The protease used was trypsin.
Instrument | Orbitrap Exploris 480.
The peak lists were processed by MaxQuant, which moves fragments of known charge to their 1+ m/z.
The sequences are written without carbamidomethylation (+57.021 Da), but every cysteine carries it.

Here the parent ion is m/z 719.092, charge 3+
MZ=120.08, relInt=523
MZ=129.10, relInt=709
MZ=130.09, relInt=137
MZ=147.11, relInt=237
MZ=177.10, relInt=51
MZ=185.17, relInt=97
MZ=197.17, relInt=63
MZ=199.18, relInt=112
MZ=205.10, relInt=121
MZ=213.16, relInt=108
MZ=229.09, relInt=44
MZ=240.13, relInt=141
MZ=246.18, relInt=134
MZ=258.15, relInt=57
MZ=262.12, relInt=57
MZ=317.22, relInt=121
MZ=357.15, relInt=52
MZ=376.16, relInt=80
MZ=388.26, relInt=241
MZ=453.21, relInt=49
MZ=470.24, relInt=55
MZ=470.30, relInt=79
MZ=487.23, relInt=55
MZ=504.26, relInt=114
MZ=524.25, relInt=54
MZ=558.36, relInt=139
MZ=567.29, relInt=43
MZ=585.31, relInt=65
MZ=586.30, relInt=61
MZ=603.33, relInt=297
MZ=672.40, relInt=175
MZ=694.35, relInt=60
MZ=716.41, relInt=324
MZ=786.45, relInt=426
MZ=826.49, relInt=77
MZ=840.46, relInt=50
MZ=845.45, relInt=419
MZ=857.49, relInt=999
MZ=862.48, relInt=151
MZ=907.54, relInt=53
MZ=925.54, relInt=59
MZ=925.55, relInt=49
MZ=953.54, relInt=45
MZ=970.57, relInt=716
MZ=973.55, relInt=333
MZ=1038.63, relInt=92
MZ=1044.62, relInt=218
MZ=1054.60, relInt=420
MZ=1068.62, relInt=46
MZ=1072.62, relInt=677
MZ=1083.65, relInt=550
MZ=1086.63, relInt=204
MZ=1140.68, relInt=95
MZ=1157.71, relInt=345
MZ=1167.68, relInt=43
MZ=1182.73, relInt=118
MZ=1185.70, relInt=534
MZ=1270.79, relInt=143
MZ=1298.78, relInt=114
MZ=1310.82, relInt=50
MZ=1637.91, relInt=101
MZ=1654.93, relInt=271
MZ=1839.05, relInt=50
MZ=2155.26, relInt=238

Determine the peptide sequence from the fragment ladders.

Given a precursor m/z of 719.092 and a charge of 3+, the neutral mass equals 2154.254 Da.

The y ladder begins at 19.018 (water plus a proton) and is read from the C-terminus:
y1 147.11: +128.09 = K
y2 246.18: +99.07 = V
y3 317.22: +71.04 = A
y4 388.26: +71.04 = A
y6 558.36: +170.10 = a gap (could be A + V, or G + L/I, in either order)
y7 672.40: +114.04 = N
y8 786.45: +114.05 = N
y9 857.49: +71.04 = A
y10 970.57: +113.08 = L/I
y11 1083.65: +113.08 = L/I
y12 1182.73: +99.08 = V
y13 1310.82: +128.09 = K
Remainder from the last y ion to MH+: 844.44 = a gap (residues unknown)

The b-ion series, read from the N-terminus, with a start of 1.007 (one proton):
b2 205.10: +204.09 = a gap (could be F + G, in either order)
b3 262.12: +57.02 = G
b4 376.16: +114.04 = N
b5 504.26: +128.10 = K
b6 603.33: +99.07 = V
b7 716.41: +113.08 = L/I
b8 845.45: +129.04 = E
b9 973.55: +128.10 = K
b10 1072.62: +99.07 = V
b11 1185.70: +113.08 = L/I
b12 1298.78: +113.08 = L/I
b 1654.93: +356.15 = a gap (residues unknown)
b 1839.05: +184.12 = a gap (could be A + L/I, in either order)
From the last b ion to the whole peptide (MH+ - H2O): 298.20 = a gap (residues unknown)

From b 1654.93, y 558.36 and the neutral mass: 57.02 = G
From b 1654.93, y 388.26 and the neutral mass: 113.08 = L/I

So far the sequence reads (204.09 Da)GNKVLEKVLLANNGLAAVK, with masses in place of the unread parts. L = Leu or Ile.

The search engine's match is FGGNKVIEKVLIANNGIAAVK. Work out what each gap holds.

The gap of 204.09 is FG, calculated 204.090.
Its calculated mass is 2154.252 Da, and the precursor gives 2154.254.

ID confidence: 0.99
Matched peaks: y1 = 147.11 | y2 = 246.18 | y3 = 317.22 | y4 = 388.26 | y6 = 558.36 | y7 = 672.40 | y8 = 786.45 | y9 = 857.49 | y10 = 970.57 | y11 = 1083.65 | y12 = 1182.73 | y13 = 1310.82 | b2 = 205.10 | b3 = 262.12 | b4 = 376.16 | b5 = 504.26 | b6 = 603.33 | b7 = 716.41 | b8 = 845.45 | b9 = 973.55 | b10 = 1072.62 | b11 = 1185.70 | b12 = 1298.78 | b16 = 1654.93 | b18 = 1839.05 | y1-H2O = 129.10 | y1-NH3 = 130.09 | y9-NH3 = 840.46 | y10-NH3 = 953.54 | b5-NH3 = 487.23 | b6-H2O = 585.31 | b6-NH3 = 586.30 | b10-H2O = 1054.60 | b11-H2O = 1167.68 | b16-NH3 = 1637.91 | a2 = 177.10 | a10 = 1044.62 | a11 = 1157.71 | a12 = 1270.79 | precursor = 2155.26 | int(VI-CO) = 185.17 | int(VI) = 213.16 | int(NN) = 229.09 | int(EK-H2O) = 240.13 | int(EK) = 258.15 | int(ANNG) = 357.15 | int(KVIE) = 470.30 | imm. F = 120.08